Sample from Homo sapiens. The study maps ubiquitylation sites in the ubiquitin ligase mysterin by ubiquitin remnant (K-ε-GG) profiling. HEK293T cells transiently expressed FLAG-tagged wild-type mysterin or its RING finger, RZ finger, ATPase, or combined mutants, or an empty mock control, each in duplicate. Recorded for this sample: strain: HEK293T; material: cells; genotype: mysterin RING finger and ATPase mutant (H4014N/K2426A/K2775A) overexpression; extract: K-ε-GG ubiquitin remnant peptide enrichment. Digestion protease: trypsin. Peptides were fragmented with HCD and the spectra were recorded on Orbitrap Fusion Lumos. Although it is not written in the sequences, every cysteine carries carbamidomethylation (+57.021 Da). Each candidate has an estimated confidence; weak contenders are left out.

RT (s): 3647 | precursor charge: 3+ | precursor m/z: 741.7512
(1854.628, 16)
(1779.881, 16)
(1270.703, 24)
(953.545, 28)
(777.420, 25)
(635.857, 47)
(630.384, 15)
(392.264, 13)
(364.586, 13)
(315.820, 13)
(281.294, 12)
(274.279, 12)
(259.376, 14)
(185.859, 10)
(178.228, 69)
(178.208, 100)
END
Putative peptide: APLKPYPVSPSDK[GG]VLIQEK
Reliability: 0.60
Precursor neutral mass: 2222.232 Da
Fragment annotation:
  392.264 b4-H2O
  630.384 y5
  635.857 y10 2+
  953.545 b9
  1270.703 y10